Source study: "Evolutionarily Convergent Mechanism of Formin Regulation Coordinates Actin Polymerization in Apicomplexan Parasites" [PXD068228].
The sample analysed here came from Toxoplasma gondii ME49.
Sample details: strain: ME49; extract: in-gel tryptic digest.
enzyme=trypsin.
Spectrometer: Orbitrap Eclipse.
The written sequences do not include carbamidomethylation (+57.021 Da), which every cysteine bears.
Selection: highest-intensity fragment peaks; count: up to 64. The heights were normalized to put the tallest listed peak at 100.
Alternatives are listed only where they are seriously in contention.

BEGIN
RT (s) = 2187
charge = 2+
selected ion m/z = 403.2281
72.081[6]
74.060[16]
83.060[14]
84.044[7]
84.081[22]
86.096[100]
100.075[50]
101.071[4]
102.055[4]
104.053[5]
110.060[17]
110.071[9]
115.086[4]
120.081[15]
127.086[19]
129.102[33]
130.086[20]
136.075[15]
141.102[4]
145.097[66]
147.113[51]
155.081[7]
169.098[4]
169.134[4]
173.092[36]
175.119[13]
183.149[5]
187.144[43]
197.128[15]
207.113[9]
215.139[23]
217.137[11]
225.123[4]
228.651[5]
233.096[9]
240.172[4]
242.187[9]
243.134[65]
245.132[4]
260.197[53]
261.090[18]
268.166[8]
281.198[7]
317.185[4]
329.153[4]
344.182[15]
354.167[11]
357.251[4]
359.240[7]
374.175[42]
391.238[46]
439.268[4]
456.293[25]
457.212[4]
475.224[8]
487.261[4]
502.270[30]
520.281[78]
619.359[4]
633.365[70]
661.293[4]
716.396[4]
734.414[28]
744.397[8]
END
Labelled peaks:
m/z 147.113: y1+ +K
m/z 260.197: y2+ +L
m/z 391.238: y3+ +M
m/z 520.281: y4+ +E
m/z 633.365: y5+ +I
m/z 317.185: y5++
m/z 734.414: y6+ +T
m/z 173.092: b2+ +AT
m/z 129.102: y1-H2O+
m/z 130.086: y1-NH3+
m/z 242.187: y2-H2O+
m/z 502.270: y4-H2O+
m/z 716.396: y6-H2O+
m/z 155.081: b2-H2O+
m/z 268.166: b3-H2O+
m/z 145.097: a2+
m/z 187.144: int(TI-CO)
m/z 197.128: int(TI-H2O)
m/z 215.139: int(TI)
m/z 217.137: int(ML-CO)
m/z 225.123: int(IE-H2O)
m/z 233.096: int(EM-CO)
m/z 243.134: int(IE)
m/z 245.132: int(ML)
m/z 261.090: int(EM)
m/z 344.182: int(TIE)
m/z 374.175: int(IEM)
m/z 475.224: int(TIEM)
m/z 487.261: int(IEML)
m/z 74.060: immonium T
m/z 84.044: immonium E-H2O
m/z 84.081: immonium K-NH3
m/z 86.096: immonium L/I
m/z 102.055: immonium E
m/z 104.053: immonium M
Candidate peptides:
#1 ATIEMLK - 0.99
Mods: none
Formula: C35H64N8O11S
Precursor error: +0.2 ppm
Intensity explained: 77%
Protein: Ribosomal protein RPL7 (RPL7, A0A125YUF7)
Taxon: Toxoplasma gondii
Order taken from the database: none